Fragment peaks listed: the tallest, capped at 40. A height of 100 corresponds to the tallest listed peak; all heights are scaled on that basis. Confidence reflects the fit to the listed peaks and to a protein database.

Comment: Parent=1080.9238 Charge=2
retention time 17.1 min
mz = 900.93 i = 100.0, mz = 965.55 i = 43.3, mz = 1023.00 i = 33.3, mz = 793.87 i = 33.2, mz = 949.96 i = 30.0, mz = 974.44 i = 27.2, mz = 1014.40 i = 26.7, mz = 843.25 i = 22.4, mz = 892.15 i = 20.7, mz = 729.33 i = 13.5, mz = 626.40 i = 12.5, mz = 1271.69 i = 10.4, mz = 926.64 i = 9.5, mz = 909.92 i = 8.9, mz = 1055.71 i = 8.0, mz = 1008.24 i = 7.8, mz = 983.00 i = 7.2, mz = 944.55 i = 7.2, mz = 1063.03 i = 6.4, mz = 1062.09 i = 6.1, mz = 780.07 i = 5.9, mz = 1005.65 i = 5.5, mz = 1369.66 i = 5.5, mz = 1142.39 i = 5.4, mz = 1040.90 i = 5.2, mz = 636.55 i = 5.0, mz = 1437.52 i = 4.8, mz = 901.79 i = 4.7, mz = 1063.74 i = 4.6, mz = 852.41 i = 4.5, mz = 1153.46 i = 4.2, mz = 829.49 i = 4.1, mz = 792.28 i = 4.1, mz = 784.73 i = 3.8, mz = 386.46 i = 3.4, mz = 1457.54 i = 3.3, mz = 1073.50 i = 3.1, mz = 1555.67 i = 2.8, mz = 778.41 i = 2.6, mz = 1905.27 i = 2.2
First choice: (+229.16)-RGGGS(+79.97)GGGEESEGEEVDED (prob. 85%); else (+229.16)-RGGGSGGGEES(+79.97)EGEEVDED (prob. 15%)
Too few site-determining ions to place the modification firmly.
Chemical formula: C77[13C]4H127N23[15N]O43P
Error: -0.0 ppm
Explained intensity: 69%
Bonds covered: 7 of 18
Taxon: Homo sapiens
Assignments for the first candidate: 792.28 is y7+ | 1008.24 is y9+ | 1437.52 is y14+ | 386.46 is b1+ | 1153.46 is b10+ | 1369.66 is b12+ | 1555.67 is b14+ | 778.41 is b14++ | 949.96 is b17++ | 1014.40 is b18++ | 626.40 is b5-H3PO4+ | 926.64 is b9-H3PO4+ | 1055.71 is b10-H3PO4+ | 1142.39 is b11-H3PO4+ | 1271.69 is b12-H3PO4+ | 636.55 is b12-H3PO4++ | 1457.54 is b14-H3PO4+ | 729.33 is b14-H3PO4++ | 793.87 is b15-H3PO4++ | 900.93 is b17-H3PO4++ | 965.55 is b18-H3PO4++ | 843.25 is b16-H3PO4++ or b15++

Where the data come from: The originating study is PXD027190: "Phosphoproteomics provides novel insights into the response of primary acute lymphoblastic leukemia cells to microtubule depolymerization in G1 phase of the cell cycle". Derived from Homo sapiens. Sample details: strain: ALL-5 primary acute lymphoblastic leukemia cells; material: cells (G1 phase, elutriated); health: acute lymphoblastic leukemia; medium: Iscove's Modified Dulbecco's Medium with supplements; extract: phosphopeptide enriched (TiO2 and Fe-NTA). Protease: trypsin. MS used: Orbitrap Fusion Lumos. The fragment scans are low resolution (about ±0.5 m/z).